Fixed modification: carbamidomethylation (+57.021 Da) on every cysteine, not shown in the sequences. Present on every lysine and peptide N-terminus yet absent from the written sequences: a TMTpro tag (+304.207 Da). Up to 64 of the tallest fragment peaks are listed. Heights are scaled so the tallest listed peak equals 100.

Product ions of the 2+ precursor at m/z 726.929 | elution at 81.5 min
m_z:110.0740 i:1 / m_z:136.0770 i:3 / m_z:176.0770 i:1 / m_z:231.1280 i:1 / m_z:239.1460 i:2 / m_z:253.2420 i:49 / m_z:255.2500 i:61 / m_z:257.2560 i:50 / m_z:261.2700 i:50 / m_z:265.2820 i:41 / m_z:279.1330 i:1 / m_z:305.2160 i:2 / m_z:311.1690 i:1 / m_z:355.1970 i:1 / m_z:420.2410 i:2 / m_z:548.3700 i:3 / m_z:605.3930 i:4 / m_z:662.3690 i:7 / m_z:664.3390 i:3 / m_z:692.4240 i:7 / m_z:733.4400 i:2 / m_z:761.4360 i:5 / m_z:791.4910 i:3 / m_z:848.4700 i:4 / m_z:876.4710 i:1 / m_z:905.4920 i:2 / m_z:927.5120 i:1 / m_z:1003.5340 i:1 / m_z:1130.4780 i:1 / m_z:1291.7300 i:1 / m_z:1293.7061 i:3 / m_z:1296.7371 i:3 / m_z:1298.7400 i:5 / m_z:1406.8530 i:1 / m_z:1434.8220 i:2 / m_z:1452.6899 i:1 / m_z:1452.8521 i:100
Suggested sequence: VEEVSGPK (confidence 0.90)
PTMs: only the fixed ones
Elemental formula: C52[13C]14H111N11[15N]4O20
Theoretical neutral mass: 1451.8481 Da
Measured neutral mass: 1451.843 Da
Fragment ions:
305.2160	whole tag
548.3700	y2
605.3930	y3
662.3690	b3
692.4240	y4
733.4400	a4
761.4360	b4
791.4910	y5
848.4700	b5
905.4920	b6
1452.8521	precursor

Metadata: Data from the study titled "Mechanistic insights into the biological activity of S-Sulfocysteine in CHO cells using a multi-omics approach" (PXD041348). The sample derives from Cricetulus griseus. Recorded for this sample: run type: fraction series; strain: CHO-K1 GS; material: cells; extract: tryptic peptides, high pH reversed-phase fraction; fraction: fraction 2. Protein digestion was performed with trypsin. The mass spectrometer used for acquisition was timsTOF Pro.